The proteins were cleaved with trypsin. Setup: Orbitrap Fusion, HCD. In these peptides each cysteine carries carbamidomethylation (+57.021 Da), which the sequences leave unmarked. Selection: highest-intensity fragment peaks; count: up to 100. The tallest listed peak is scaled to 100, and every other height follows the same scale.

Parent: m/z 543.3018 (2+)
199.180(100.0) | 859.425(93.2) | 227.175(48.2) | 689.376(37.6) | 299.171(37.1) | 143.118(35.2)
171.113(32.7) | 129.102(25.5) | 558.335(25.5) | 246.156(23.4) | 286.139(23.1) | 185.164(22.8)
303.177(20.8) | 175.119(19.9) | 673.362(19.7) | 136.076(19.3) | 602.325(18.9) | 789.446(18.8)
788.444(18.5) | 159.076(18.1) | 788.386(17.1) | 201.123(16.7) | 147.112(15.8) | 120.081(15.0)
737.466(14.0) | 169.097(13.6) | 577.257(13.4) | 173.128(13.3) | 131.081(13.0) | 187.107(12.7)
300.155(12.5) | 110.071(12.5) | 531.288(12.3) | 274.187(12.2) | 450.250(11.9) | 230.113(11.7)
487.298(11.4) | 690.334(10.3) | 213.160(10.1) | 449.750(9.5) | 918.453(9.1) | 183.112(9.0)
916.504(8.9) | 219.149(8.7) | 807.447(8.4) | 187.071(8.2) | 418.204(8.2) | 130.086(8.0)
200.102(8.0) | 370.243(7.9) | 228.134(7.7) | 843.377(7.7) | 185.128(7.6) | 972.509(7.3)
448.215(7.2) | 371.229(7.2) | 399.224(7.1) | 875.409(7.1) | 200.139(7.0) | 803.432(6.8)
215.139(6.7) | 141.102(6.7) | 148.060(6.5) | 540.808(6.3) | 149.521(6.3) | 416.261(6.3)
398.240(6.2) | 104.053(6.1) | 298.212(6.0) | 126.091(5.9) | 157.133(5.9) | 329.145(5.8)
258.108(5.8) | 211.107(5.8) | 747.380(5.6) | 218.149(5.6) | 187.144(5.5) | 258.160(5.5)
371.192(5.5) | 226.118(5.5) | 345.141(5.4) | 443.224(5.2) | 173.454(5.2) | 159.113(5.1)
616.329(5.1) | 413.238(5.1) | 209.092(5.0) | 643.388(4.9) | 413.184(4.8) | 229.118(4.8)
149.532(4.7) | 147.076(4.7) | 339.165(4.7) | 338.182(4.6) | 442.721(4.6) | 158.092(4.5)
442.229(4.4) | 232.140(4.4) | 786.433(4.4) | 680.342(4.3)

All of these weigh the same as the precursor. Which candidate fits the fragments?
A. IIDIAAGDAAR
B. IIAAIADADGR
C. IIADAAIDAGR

Chosen: C (IIADAAIDAGR). Matched b and y ions: 5 for A, 8 for B and 13 for C.

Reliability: 99%
Identified fragments:
m/z 158.09: y1-NH3
m/z 175.12: y1
m/z 199.18: a2
m/z 227.18: b2
m/z 232.14: y2
m/z 258.11: int(ADA)
m/z 298.21: b3
m/z 300.16: int(IAD)
m/z 303.18: y3
m/z 329.15: int(ADAA)
m/z 371.19: int(IADA)
m/z 413.24: b4
m/z 418.20: y4
m/z 531.29: y5
m/z 602.33: y6
m/z 673.36: y7
m/z 788.39: y8
m/z 859.43: y9
m/z 972.51: y10
Probably mixed in: VAQVMAAIQR [z=2] - b2 171.11, b3 299.17, b4 398.24, y3 416.26, y4 487.30, y5 558.34, y6 689.38, y7 788.44, y8 916.50